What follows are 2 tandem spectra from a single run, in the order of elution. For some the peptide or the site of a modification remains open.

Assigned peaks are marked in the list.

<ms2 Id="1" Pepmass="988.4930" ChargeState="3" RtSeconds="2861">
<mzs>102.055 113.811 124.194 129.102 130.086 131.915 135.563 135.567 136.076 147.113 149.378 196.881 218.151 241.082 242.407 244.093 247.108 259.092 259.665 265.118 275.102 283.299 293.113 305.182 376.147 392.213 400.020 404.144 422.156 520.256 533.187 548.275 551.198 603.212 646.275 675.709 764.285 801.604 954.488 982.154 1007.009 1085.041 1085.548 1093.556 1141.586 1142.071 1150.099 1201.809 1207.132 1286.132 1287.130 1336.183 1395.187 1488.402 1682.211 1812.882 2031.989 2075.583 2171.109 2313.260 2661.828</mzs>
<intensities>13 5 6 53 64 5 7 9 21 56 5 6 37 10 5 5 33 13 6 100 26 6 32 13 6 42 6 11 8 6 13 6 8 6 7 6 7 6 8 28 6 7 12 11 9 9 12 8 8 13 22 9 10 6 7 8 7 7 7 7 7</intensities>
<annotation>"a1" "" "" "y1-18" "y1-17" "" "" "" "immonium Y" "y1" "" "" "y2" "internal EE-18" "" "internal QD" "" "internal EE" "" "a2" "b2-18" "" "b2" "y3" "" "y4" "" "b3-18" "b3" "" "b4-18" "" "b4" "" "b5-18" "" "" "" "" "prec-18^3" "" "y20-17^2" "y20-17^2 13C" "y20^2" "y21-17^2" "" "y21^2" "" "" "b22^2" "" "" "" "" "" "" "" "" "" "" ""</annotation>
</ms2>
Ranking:
1) EYEELLASVRANNRQQQQGLQDSSAK at M+1, 90%
Formula: C122H200N40O46
Explained intensity: 69%
From protein: Protein POF1B (Pof1b, Q8K4L4)
Observed mass: 2962.457 Da (M+1 peak)
Order taken from the database: E1-Y2, A7-D22

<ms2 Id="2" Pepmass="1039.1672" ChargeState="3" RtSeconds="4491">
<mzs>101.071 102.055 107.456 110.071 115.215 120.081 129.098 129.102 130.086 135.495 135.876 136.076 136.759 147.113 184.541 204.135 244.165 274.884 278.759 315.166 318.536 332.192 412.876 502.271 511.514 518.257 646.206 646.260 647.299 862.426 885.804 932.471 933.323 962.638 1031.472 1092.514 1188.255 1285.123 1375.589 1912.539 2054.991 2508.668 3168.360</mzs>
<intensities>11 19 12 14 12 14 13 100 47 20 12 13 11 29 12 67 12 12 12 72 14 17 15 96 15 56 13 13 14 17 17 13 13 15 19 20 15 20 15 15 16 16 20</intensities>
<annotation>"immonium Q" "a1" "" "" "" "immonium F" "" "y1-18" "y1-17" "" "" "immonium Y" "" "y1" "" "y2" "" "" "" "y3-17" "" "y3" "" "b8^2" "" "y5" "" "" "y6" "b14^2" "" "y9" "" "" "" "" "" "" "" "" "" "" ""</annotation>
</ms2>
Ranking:
1) ELRLRGYDYGPQFQGIC(+57.02)EATLEGEQGK at M+1, 35%
2) ELRLRGYDYGPQFQ(+0.98)GIC(+57.02)EATLEGEQGK, 30%
3) ELRLRGYDYGPQ(+0.98)FQGIC(+57.02)EATLEGEQGK, 25%
The 1 Da shift has two readings: isotope or deamidation.
From protein: Fatty acid synthase (Fasn, P19096)
Observed mass: 3114.480 Da (M+1 peak)

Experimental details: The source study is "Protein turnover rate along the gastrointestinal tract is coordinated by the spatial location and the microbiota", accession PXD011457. The sample analysed here came from Mus musculus. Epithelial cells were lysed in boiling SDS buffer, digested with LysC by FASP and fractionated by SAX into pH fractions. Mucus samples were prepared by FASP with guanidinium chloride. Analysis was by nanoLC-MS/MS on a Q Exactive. Sample details: fraction: SAX fraction pH 3. Note that fragmentation was by HCD.